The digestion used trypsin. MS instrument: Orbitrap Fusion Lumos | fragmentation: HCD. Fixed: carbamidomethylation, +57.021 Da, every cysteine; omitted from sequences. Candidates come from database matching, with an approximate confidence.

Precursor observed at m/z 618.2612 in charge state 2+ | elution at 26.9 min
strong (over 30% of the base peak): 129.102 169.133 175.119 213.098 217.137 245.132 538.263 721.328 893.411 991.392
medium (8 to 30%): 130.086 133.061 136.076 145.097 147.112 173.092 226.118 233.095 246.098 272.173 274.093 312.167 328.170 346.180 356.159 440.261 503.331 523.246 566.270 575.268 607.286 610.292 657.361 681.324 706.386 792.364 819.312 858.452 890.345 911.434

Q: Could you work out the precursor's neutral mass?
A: 1234.508 Da, which is the difference m/z − 1.00728 multiplied by 2.

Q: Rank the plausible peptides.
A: LMTANS[Phospho]PEVHG
Posterior probability: 99%

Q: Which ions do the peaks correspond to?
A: {"TA-CO internal": 145.097, "TA internal": 173.092, "y2": 213.098, "a2": 217.137, "MT internal": 233.095, "b2": 245.132, "y3": 312.167, "b3-H2O": 328.170, "b3": 346.180, "y5": 538.263, "y6-H3PO4": 607.286, "y7-H3PO4": 721.328, "y8-H3PO4": 792.364, "y7": 819.312, "y8": 890.345, "y9-H3PO4": 893.411, "y9": 991.392}

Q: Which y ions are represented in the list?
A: y2, y3, y5, y7, y8 and y9.

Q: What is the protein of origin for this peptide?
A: Stannin (Snn, P61807), residues 78 to 88.

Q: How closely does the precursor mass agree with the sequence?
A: By calculation the m/z is 618.2599, which means an error of +2.0 ppm.